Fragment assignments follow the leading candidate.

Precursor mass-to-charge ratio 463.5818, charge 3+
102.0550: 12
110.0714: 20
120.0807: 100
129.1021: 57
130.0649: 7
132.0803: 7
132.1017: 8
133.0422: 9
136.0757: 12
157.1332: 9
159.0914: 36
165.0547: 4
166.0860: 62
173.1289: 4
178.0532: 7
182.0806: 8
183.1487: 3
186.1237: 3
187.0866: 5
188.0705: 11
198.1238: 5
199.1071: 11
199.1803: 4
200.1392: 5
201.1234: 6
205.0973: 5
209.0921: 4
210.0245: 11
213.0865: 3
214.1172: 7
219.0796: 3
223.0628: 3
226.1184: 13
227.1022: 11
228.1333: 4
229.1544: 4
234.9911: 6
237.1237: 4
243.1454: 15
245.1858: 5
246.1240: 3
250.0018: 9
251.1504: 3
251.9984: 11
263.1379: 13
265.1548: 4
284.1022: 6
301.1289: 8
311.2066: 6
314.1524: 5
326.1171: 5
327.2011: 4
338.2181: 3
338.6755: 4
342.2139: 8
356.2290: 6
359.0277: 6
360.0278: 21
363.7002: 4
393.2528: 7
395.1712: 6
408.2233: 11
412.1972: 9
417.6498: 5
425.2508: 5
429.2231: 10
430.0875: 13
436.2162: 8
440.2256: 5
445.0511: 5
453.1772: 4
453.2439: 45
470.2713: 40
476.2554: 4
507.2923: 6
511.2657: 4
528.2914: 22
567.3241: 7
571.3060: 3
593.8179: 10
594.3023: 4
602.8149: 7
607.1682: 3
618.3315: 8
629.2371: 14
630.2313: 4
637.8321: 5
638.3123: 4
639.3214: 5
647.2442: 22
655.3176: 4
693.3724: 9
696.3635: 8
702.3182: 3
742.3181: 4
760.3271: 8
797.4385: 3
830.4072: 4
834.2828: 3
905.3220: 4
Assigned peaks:
- y1, 166.0860
- y2, 265.1548
- y3, 393.2528
- y4, 507.2923
- y5, 693.3724
- b2, 243.1454
- b3, 356.2290
- b4, 470.2713
- b5, 567.3241
- b6, 696.3635
- y5-NH3²⁺, 338.6755
- b2-NH3, 226.1184
- b3-H2O, 338.2181
- b4-NH3, 453.2439
- int NKV, 342.2139
- int WNK, 429.2231
- int WNKV, 528.2914
- int PEWNK, 655.3176
- E immonium, 102.0550
- F immonium, 120.0807
- W immonium, 159.0914
Sequence: KNLNPEWNKVF
Certainty: firm
Elemental formula: C65H97N17O17 | Calculated mass: 1387.7248 Da | Bond coverage: 9 of 10 | Observed mass: 1387.724 Da | Residues whose order the peaks leave open: K1-N2

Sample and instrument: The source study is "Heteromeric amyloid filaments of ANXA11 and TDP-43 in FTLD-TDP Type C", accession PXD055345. The sample under study is from Homo sapiens. Digestion: chymotrypsin. The spectra come from Q Exactive Plus, and fragmentation was by HCD.